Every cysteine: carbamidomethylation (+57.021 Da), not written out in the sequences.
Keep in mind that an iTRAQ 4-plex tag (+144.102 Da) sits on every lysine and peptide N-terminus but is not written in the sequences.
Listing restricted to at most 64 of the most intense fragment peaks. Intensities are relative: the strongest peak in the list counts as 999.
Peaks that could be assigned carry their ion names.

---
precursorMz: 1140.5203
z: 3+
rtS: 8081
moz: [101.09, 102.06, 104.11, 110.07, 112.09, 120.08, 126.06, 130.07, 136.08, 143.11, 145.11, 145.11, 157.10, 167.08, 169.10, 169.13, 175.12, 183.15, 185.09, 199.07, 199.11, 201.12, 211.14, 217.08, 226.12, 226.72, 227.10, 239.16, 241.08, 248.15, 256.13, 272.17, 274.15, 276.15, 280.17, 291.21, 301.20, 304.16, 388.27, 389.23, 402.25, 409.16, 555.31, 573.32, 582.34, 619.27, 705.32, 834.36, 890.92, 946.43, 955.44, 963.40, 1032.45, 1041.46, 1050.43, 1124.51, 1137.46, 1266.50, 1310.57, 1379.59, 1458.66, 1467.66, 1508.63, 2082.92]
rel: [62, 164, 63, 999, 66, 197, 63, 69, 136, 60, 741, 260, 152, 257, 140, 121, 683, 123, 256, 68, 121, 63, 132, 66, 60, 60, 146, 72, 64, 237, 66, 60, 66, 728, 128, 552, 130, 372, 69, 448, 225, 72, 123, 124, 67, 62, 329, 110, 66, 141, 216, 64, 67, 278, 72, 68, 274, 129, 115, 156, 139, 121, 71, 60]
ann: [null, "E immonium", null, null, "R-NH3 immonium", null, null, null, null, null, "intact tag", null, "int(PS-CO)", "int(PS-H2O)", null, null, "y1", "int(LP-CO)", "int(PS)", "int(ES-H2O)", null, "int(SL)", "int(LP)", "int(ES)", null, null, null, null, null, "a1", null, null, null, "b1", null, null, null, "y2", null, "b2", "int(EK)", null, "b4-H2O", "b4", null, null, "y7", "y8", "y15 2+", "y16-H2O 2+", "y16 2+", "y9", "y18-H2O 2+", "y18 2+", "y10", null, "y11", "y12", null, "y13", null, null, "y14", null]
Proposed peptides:
  MLPSLQES[Phospho]LDGDEKELESSEEGGSAEER | 85%
  MLPS[Phospho]LQESLDGDEKELESSEEGGSAEER | 10%
These differ only in where the modification sits.
Modified residues: phosphorylation on S8; Chemical formula: C131[13C]6H224N35[15N]2O60PS; Precursor error: +5.1 ppm; Intensity explained: 61%; Order not shown by the fragments: P3-S4, L5-D10, G11-D12, G22-E26

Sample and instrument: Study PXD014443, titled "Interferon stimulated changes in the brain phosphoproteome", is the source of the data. Material from Mus musculus was analysed. Sample details: material: primary astrocytes; extract: singly phosphorylated peptides; fraction: 2. Protease for the digest: trypsin. Spectra were acquired on Q Exactive.